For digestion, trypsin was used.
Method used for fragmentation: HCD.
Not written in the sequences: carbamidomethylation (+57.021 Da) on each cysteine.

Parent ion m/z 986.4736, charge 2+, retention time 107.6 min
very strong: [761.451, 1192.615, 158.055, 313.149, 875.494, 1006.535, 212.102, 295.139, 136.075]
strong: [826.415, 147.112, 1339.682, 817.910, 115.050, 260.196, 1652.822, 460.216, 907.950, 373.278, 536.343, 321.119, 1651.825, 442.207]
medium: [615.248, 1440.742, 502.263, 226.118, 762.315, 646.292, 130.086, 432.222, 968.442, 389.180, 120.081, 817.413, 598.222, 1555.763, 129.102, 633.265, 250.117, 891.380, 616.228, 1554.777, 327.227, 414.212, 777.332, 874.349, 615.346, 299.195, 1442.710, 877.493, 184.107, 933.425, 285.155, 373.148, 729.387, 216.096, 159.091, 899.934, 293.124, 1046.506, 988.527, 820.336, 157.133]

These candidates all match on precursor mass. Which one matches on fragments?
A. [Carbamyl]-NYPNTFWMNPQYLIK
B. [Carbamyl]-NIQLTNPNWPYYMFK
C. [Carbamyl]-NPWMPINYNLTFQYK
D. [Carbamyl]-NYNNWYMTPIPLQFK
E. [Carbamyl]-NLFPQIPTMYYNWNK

Answer: A

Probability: 99%
Fragment matches:
ion	m/z
y1 +K	147.112
y2 +I	260.196
y3 +L	373.278
y4 +Y	536.343
y6 +PQ	761.451
y7 +N	875.494
y8 +M	1006.535
y9 +W	1192.615
y10 +F	1339.682
y11 +T	1440.742
y12 +N	1554.777
y13 +P	1651.825
y13²⁺	826.415
y14²⁺ +Y	907.950
b1 +[Carbamyl]-N	158.055
b2 +Y	321.119
b5 +PNT	633.265
y1-H2O	129.102
y1-NH3	130.086
y13-H2O²⁺	817.413
y13-NH3²⁺	817.910
b5-H2O	615.248
b5-NH3	616.228
b6-H2O	762.315
a2	293.124
internal PN-CO	184.107
internal PN	212.102
internal NT	216.096
internal PQ	226.118
internal PNT-H2O	295.139
internal PNT	313.149
internal PQY	389.180
internal PNTF	460.216
internal PQYL	502.263
internal PQYLI	615.346
internal PNTFW	646.292
internal PNTFWM	777.332
imm(F)	120.081
imm(Y)	136.075
imm(W)	159.091
y13 M+1	1652.822